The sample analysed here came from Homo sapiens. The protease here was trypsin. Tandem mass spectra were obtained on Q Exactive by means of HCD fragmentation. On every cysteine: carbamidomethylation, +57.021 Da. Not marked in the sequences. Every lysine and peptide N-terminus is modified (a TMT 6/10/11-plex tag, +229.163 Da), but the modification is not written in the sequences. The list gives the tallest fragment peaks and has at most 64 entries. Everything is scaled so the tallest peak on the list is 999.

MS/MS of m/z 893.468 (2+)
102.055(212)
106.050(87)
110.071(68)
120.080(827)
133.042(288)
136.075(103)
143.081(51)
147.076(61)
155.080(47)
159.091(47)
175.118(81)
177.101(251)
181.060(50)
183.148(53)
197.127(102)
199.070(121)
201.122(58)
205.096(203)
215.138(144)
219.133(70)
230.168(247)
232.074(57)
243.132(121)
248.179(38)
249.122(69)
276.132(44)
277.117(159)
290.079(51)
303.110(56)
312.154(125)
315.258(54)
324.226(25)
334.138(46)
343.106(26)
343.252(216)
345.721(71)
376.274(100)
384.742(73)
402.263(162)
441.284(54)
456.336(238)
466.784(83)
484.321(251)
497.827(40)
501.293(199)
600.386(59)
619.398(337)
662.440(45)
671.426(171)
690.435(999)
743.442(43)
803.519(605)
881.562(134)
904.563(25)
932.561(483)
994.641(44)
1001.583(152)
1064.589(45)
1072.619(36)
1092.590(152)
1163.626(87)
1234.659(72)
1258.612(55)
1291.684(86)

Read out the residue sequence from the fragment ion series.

Given a precursor m/z of 893.468 and a charge of 2+, the neutral mass equals 1784.921 Da.

b series | from N-terminus | start H+ (1.007):
b1 343.252: +342.245 = L/I with the terminal +229.16
b2 456.336: +113.084 = L/I
b3 619.398: +163.062 = Y
b4 690.435: +71.037 = A
b5 803.519: +113.084 = L/I
b6 932.561: +129.042 = E
b7 1092.590: +160.029 = C(+57.02)
b8 1163.626: +71.036 = A
b9 1234.659: +71.033 = A
b10 1291.684: +57.025 = G
Going from the last b ion to the whole peptide (MH+ minus water): 476.23 = a stretch that the mass alone does not identify

The steps fix LLYALECAAG(476.23 Da), where a mass stands for residues that they leave open. I and L are not distinguished.

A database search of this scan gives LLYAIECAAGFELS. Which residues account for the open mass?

476.23 Da is FELS, whose residues add up to 476.227.
Whole peptide: calculated 1784.922 Da, measured 1784.921.

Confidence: high, 99%
Identified fragments:
immonium E	102.055
y1+	106.050
immonium F	120.080
immonium C(cam)	133.042
immonium Y	136.075
int(AA)	143.081
int(GF-CO)	177.101
y2-H2O+	201.122
int(GF)	205.096
int(IE-CO)	215.138
y2+	219.133
intact tag	230.168
int(CA)	232.074
int(IE)	243.132
int(FE-CO)	249.122
int(AGF)	276.132
int(FE)	277.117
int(EC)	290.079
int(CAA)	303.110
a1+	315.258
int(GFE)	334.138
b1+	343.252
b2+	456.336
b3+	619.398
a4+	662.440
b4+	690.435
b5+	803.519
a6+	904.563
b6+	932.561
a7+	1064.589
b7+	1092.590
b8+	1163.626
b9+	1234.659
b10+	1291.684